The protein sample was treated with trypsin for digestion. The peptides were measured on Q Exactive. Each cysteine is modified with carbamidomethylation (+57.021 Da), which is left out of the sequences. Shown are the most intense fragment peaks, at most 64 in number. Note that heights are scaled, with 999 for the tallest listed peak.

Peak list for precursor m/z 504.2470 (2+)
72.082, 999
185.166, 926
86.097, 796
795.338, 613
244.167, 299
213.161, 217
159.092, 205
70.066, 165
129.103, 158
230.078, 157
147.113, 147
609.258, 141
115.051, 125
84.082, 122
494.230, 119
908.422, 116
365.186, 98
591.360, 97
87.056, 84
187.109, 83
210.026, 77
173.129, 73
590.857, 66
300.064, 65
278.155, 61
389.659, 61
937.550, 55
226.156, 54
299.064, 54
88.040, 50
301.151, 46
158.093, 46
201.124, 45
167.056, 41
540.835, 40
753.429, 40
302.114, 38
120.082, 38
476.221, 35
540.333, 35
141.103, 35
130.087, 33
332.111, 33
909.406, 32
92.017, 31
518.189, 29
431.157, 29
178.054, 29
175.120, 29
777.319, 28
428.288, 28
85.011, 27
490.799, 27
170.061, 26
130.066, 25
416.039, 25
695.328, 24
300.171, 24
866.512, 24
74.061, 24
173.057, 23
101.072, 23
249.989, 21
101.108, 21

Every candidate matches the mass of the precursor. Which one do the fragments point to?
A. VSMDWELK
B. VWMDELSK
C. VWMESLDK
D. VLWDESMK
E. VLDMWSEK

Answer: D

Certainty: confident, 99%
Fragment assignments: imm V at 72.082, a2 at 185.166, imm L/I at 86.097, y6 at 795.338, b2 at 213.161, imm W at 159.092, y1-H2O at 129.103, y1 at 147.113, y5 at 609.258, imm K-NH3 at 84.082, y4 at 494.230, y7 at 908.422, y3 at 365.186, y2 at 278.155, y6-NH3++ at 389.659, imm D at 88.040, int(WD) at 302.114, y4-H2O at 476.221, y1-NH3 at 130.087, int(DES) at 332.111, int(WDES) at 518.189, int(WDE) at 431.157, int(LW) at 300.171, imm K at 101.108